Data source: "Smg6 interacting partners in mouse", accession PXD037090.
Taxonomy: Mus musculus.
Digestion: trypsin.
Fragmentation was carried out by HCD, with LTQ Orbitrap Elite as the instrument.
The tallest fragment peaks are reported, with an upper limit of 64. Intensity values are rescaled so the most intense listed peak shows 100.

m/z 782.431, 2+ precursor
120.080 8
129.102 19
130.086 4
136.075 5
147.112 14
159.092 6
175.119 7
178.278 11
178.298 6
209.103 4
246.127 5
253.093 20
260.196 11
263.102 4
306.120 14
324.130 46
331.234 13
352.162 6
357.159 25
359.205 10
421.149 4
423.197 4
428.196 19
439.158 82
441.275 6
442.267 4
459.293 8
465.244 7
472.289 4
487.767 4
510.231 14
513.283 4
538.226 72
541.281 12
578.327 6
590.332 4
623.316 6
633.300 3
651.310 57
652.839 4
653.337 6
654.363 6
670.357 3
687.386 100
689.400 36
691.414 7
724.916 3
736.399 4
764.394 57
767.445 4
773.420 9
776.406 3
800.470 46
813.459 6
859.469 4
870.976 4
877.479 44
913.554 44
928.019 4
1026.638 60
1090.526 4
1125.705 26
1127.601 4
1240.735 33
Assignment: DAHDVLLLPMQALK
Confidence: 99%
Chemical formula: C70H118N18O20S
Monoisotopic mass: 1562.8490 Da
From protein: Tudor domain-containing protein 6 (Tdrd6, P61407)
Organism: Mus musculus
Order taken from the database: none
Identified fragments: 687.39: y6 | 439.16: b4 | 538.23: b5 | 1026.64: y9 | 651.31: b6 | 764.39: b7 | 800.47: y7 | 324.13: b3 | 913.55: y8 | 877.48: b8 | 689.40: y12^2 | 1240.74: y11 | 1125.71: y10 | 357.16: int. PMQ | 253.09: int. HD | 428.20: int. PMQA | 129.10: y1-H2O | 510.23: a5 | 147.11: y1 | 306.12: b3-H2O | 331.23: y3 | 541.28: int. PMQAL | 260.20: y2 | 773.42: precursor-H2O^2 | 459.29: y4 | 465.24: int. HDVL | 623.32: a6 | 352.16: int. HDV | 653.34: b12^2+i | 652.84: b12^2 | 421.15: b4-H2O | 487.77: b9^2 | 859.47: b8-H2O | 130.09: y1-NH3 | 590.33: y5 | 442.27: y4-NH3 | 423.20: int. AHDV | 736.40: a7 | 209.10: int. AH | 724.92: y13^2 | 670.36: y6-NH3 | 633.30: b6-H2O
Apparently also in the isolation window: FDVQLKDLEKWQNNLLPSR/3 at m/z 781.75, with 175.12: y1 | 263.10: b2 | 359.21: y3 | 472.29: y4 | 813.46: y7 | 1127.60: y9